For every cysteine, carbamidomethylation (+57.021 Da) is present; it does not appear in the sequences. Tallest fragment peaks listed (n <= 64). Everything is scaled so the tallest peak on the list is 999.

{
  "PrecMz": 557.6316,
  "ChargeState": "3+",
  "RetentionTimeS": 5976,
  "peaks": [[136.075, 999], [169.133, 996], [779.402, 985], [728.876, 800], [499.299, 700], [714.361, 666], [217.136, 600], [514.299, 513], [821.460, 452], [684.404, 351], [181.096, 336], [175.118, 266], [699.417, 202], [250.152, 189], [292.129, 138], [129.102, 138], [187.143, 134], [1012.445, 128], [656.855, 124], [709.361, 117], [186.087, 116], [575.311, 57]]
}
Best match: ITGSDRGDAVSLPLNR
Probability correct: 90%
Formula: C69H119N23O25 | Calculated mass: 1669.8747 Da | Explained intensity: 38% | Bond coverage: 6 of 15 | Protein's organism: Pseudomonas putida | Observed mass: 1669.873 Da | Order not shown by the fragments: G3-S4, D5-V10, S11-L12, P13-N15
What each peak is: 175.118 is y1, 499.299 is y4, 250.152 is y4++, 699.417 is y6, 656.855 is y12++, 728.876 is y14++, 779.402 is y15++, 187.143 is a2

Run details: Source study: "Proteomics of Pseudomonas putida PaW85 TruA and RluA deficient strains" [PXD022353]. Organism of origin: Pseudomonas putida KT2440. Sample details: strain: PaW85 (KT2440 isogenic); material: whole cells; genotype: rluA deletion; medium: M9 glucose + casamino acids; time: mid-log phase. Digestion was done with trypsin. Data were collected on LTQ Orbitrap XL.